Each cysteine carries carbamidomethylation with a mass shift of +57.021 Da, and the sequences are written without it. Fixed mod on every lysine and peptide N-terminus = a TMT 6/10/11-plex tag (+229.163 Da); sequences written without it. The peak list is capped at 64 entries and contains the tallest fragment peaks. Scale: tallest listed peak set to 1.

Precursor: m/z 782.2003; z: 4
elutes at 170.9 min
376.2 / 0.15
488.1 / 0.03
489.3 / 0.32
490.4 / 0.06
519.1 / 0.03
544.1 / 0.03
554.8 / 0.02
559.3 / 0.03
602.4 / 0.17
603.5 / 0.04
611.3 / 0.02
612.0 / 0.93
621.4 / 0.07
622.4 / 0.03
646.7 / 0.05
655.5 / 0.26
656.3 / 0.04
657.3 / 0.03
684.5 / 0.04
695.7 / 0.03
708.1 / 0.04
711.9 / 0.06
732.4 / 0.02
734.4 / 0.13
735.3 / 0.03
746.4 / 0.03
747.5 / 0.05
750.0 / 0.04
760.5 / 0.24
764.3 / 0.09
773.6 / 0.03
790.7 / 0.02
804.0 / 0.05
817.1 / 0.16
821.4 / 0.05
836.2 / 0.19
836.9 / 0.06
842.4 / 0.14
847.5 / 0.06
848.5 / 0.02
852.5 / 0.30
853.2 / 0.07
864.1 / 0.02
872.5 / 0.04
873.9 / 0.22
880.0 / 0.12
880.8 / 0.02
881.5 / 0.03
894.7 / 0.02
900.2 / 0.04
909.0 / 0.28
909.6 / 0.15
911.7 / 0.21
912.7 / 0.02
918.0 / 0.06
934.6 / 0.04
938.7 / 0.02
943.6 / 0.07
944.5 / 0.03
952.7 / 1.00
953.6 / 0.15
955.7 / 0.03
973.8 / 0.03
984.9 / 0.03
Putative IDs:
* GFGGAMTDAAALNILALSPPAQNLLLK [high, 90%]
Monoisotopic mass: 3124.7724 Da
From protein: Lysosomal acid glucosylceramidase (GBA1, P04062)
Taxon: Homo sapiens
Measured neutral mass: 3124.772 Da
Residues whose order the peaks leave open: G1-I14, P19-L24
Fragment matches: y1 = 376.2, y2 = 489.3, y2 isotope = 490.4, y3 = 602.4, y3 isotope = 603.5, y9(2+) = 612.0, y10(2+) = 655.5, b14(2+) = 760.5, y13(2+) = 804.0, b15(2+) = 817.1, b16(2+) = 852.5, b18(2+) = 952.7

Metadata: The sample was obtained from Homo sapiens. Enzyme used for proteolysis: trypsin. Recorded with CID fragmentation (instrument: Orbitrap Fusion Lumos). Fragment m/z values are accurate only to about 0.5.